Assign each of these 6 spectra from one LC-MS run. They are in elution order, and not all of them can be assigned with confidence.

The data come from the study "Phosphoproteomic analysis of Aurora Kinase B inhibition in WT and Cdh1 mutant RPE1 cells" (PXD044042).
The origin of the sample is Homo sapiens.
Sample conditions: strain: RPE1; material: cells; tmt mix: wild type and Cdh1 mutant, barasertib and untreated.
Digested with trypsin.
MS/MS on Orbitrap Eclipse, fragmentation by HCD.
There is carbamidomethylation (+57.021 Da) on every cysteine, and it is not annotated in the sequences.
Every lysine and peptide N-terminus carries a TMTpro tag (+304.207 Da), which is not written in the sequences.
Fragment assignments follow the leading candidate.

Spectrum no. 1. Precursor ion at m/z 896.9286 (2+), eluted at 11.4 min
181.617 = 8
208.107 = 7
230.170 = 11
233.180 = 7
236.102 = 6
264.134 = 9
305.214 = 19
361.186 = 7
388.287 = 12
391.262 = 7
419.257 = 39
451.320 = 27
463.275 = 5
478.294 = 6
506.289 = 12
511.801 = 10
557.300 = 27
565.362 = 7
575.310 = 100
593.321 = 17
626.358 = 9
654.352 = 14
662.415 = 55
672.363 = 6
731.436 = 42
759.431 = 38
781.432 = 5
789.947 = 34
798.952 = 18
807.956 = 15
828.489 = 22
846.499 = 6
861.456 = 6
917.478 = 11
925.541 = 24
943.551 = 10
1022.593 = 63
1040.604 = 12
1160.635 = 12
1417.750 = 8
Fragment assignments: y1 = 451.32; y2 = 565.36; y3 = 662.42; b1 = 419.26; b2 = 506.29; y4-H3PO4 = 731.44; y5-H3PO4 = 828.49; y6-H3PO4 = 925.54; y6-H3PO4(2+) = 463.28; y7-H3PO4 = 1022.59; y7-H3PO4(2+) = 511.80; b3-H3PO4 = 575.31; b4-H3PO4 = 672.36; a1 = 391.26; a2 = 478.29; cleaved tag = 305.21
Possible sequences:
#1 NSS(ph)PPPS(ph)PNK - confident
Chemical formula: C59[13C]14H121N15[15N]4O28P2
Cleavages seen: 5 of 9
Stretches of unproven order: S3-S7

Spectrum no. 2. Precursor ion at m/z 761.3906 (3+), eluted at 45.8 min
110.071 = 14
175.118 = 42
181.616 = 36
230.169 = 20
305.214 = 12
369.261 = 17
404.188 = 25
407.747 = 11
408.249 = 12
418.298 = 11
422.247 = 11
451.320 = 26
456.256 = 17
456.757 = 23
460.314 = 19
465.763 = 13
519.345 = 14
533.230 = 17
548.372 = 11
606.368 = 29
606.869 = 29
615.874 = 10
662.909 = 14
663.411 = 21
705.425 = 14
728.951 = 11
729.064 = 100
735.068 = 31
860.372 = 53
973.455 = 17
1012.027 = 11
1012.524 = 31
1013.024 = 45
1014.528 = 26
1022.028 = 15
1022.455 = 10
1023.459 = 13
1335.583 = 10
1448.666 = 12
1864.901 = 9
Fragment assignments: y1 = 175.12; y4 = 404.19; y5 = 533.23; y8 = 860.37; y9 = 973.46; b1(2+) = 369.26; b3-H3PO4(2+) = 460.31; b5-H3PO4(2+) = 606.37; b6-H3PO4(2+) = 662.91; cleaved tag = 305.21; b5-H3PO4(2+) 13C = 606.87; b6-H3PO4(2+) 13C = 663.41
Possible sequences:
#1 KLS(ph)YEIPTEEGGDR - confident
Chemical formula: C84[13C]14H159N20[15N]4O35P
Cleavages seen: 6 of 13
Stretches of unproven order: L2-E5, P7-E9, G11-D13

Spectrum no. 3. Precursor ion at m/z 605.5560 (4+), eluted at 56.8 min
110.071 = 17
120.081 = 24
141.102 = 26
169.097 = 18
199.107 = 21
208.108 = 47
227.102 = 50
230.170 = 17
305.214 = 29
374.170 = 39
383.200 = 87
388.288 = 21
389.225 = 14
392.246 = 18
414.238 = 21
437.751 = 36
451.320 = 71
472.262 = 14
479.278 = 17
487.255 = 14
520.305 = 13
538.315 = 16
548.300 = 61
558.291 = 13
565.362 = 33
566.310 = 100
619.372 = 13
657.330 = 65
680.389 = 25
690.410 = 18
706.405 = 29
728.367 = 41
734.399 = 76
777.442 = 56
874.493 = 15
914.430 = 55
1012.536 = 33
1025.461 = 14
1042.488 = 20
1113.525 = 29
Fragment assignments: y1 = 451.32; y2 = 565.36; y3 = 680.39; y4 = 777.44; y4(2+) = 389.23; y5 = 874.49; y5(2+) = 437.75; b1 = 392.25; b2 = 479.28; b3 = 566.31; b5 = 734.40; y6-H3PO4(2+) = 472.26; b3-H2O = 548.30; a3 = 538.32; a5 = 706.41; int. PA-CO = 141.10; int. PA = 169.10; int. PE-CO = 199.11; int. PE = 227.10; int. PEF = 374.17; int. PEFL = 487.26; int. PEFLA = 558.29; immonium F = 120.08; cleaved tag = 305.21
Possible sequences:
#1 SSSPAPEFLASS(ph)PPDNK - probable
Chemical formula: C91[13C]14H166N21[15N]4O37P
Cleavages seen: 9 of 16
Stretches of unproven order: P4-A5, P6-S12

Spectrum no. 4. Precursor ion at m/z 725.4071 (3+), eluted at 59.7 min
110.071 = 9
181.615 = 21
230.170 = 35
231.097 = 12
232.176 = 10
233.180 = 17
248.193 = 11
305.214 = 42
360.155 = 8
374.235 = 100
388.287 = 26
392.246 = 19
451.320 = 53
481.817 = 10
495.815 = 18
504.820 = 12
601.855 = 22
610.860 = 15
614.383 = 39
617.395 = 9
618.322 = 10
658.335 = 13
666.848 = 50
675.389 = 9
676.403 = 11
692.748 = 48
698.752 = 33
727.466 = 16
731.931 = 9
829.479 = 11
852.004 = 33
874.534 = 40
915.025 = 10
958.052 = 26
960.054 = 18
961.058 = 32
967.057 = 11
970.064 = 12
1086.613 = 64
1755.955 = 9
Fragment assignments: y1 = 451.32; y2 = 614.38; y3 = 727.47; y4 = 874.53; y6 = 1086.61; y9(2+) = 852.00; b4-H3PO4(2+) = 495.82; b6-H3PO4(2+) = 601.86; b7-H3PO4(2+) = 675.39; b8-H3PO4(2+) = 731.93; parent-H3PO4(3+) = 692.75; int. PDF = 360.16; int. PSK = 617.40; cleaved tag = 305.21
Possible sequences:
#1 S(ph)PSKPDFLYK - probable
#2 SPS(ph)KPDFLYK - unlikely
Positional isomers that this scan does not fully resolve.
Chemical formula: C80[13C]21H160N15[15N]6O28P
Cleavages seen: 6 of 9
Stretches of unproven order: P2-K4, P5-D6

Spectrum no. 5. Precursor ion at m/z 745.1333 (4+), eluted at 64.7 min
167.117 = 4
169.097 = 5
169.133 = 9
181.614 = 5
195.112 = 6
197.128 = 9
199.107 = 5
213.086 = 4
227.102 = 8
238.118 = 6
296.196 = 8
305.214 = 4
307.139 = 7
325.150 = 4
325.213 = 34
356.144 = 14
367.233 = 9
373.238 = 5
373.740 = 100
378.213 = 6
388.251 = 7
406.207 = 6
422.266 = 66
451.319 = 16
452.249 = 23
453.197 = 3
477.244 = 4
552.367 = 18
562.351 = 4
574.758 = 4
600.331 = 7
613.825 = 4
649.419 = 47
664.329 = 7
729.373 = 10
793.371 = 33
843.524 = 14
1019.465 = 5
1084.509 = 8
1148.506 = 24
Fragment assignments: y1 = 451.32; y2 = 552.37; y3 = 649.42; y3(2+) = 325.21; y4(2+) = 373.74; y5 = 843.52; y5(2+) = 422.27; b1 = 452.25; b3 = 664.33; b4 = 793.37; b6 = 1019.47; b7 = 1148.51; b3-CH4SO = 600.33; b4-CH4SO = 729.37; b7-CH4SO = 1084.51; int. PP-CO = 167.12; int. PA = 169.10; int. PV-CO = 169.13; int. PP = 195.11; int. PV = 197.13; int. PT = 199.11; int. PD = 213.09; int. EP = 227.10; int. PVV = 296.20; int. EPE = 356.14; int. PVVA = 367.23; int. PEEP = 453.20; cleaved tag = 305.21
Possible sequences:
#1 M(ox)PDEPEEPVVAVSS(ph)PAVPPPTK - likely
#2 M(ox)PDEPEEPVVAVS(ph)SPAVPPPTK - unlikely
Positional isomers that this scan does not fully resolve.

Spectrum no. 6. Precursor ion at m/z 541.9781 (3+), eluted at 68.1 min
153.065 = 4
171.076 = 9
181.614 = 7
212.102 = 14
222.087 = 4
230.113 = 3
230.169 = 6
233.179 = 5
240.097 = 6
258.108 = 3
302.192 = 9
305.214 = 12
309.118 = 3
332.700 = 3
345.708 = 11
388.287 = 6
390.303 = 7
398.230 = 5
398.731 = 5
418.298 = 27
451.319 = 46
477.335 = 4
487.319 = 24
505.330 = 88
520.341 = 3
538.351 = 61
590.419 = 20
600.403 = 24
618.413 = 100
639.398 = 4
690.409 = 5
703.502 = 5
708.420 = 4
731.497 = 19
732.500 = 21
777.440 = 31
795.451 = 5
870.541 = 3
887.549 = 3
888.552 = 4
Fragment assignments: y1 = 451.32; y2 = 538.35; y3 = 639.40; b1 = 418.30; b2 = 505.33; b3 = 618.41; b4 = 731.50; y2-H2O = 520.34; y4-H2O = 708.42; y5-H3PO4 = 795.45; y5-H3PO4(2+) = 398.23; b2-H2O = 487.32; b3-H2O = 600.40; b6-H3PO4 = 887.55; a1 = 390.30; a2 = 477.34; a3 = 590.42; a4 = 703.50; cleaved tag = 305.21
Possible sequences:
#1 LSLLS(ph)STSK - possible
#2 LSLLSS(ph)TSK - possible
Positional isomers that this scan does not fully resolve.